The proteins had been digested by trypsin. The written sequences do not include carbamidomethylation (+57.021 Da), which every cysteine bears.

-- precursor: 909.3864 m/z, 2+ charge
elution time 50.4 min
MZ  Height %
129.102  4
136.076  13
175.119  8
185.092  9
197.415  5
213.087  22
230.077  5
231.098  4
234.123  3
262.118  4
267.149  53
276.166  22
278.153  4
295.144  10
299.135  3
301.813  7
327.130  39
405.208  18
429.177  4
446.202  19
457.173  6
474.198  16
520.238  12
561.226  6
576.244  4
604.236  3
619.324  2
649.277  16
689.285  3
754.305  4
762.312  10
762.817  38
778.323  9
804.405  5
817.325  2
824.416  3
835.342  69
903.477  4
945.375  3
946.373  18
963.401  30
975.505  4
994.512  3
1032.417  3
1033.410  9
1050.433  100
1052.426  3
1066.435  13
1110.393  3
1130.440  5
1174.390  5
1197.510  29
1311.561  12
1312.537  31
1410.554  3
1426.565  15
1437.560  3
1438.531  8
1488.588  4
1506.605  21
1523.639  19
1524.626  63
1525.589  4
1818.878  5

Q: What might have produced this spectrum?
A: FFPDNFSQGEEDETR
ID confidence: confident, 99%

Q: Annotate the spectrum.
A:
* 175.119 = y1
* 185.092 = internal PD-CO
* 213.087 = internal PD
* 230.077 = internal DN
* 231.098 = internal ET
* 234.123 = internal NF-CO
* 262.118 = internal NF
* 267.149 = a2
* 276.166 = y2
* 295.144 = b2
* 327.130 = internal PDN
* 405.208 = y3
* 474.198 = internal FPDN
* 520.238 = y4
* 561.226 = internal PDNFS
* 604.236 = b5-NH3
* 649.277 = y5
* 689.285 = internal PDNFSQ
* 762.312 = y13^2
* 778.323 = y6
* 817.325 = y7-H2O
* 835.342 = y7
* 945.375 = y8-H2O
* 946.373 = y8-NH3
* 963.401 = y8
* 1032.417 = y9-H2O
* 1033.410 = y9-NH3
* 1050.433 = y9
* 1197.510 = y10
* 1311.561 = y11
* 1426.565 = y12
* 1506.605 = y13-NH3
* 1523.639 = y13
* 1525.589 = b13-NH3

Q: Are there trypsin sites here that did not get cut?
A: No missed sites.

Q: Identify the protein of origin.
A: PITH domain-containing protein (SMACR_06742, A0A8S8ZSE7), residues 161 to 175.

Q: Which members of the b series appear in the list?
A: b2.

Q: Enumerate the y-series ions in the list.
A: y1, y2, y3, y4, y5, y6, y7, y8, y9, y10, y11, y12 and y13.